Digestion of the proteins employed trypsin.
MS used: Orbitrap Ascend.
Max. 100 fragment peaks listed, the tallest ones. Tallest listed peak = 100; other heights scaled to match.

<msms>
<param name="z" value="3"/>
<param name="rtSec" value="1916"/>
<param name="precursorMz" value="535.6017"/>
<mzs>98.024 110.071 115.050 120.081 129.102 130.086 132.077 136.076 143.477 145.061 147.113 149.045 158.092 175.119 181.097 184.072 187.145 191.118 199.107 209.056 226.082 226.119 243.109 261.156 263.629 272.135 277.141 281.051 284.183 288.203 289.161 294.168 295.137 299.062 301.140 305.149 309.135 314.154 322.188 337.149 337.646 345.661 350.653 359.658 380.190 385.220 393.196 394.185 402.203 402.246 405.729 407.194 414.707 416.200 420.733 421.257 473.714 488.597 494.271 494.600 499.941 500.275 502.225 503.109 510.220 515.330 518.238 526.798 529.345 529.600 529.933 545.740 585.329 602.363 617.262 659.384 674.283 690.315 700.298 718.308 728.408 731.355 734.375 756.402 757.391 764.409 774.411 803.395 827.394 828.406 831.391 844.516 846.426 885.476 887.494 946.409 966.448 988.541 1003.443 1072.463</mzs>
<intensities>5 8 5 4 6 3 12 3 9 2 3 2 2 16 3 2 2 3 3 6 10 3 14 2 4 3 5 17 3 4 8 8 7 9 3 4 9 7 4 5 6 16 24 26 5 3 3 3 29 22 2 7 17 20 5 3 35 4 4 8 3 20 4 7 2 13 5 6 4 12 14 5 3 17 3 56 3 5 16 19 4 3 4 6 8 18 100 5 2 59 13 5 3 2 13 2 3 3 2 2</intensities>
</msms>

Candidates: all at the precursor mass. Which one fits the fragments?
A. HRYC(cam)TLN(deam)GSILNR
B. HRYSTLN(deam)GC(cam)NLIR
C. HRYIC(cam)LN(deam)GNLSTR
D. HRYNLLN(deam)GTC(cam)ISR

Choice A (HRYC(cam)TLN(deam)GSILNR).

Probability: 99%
Assigned peaks: 110.071 immonium H; 136.076 immonium Y; 145.061 internal-GS; 158.092 y1-NH3; 175.119 y1; 272.135 y2-NH3; 277.141 b2-NH3; 289.161 y2; 294.168 b2; 309.135 b4++; 350.653 b5-H2O++; 359.658 b5++; 385.220 y3-NH3; 402.246 y3; 407.194 b6-H2O++; 416.200 b6++; 473.714 b7++; 502.225 b8++; 515.330 y4; 529.600 parent-H2O+++; 529.933 parent-NH3+++; 545.740 b9++; 602.363 y5; 617.262 b4; 659.384 y6; 690.315 a5; 700.298 b5-H2O; 718.308 b5; 734.375 y12++; 756.402 y7-H2O; 757.391 y7-NH3; 774.411 y7; 803.395 a6; 831.391 b6; 887.494 y8; 988.541 y9; 1003.443 b8; 1072.463 b9-H2O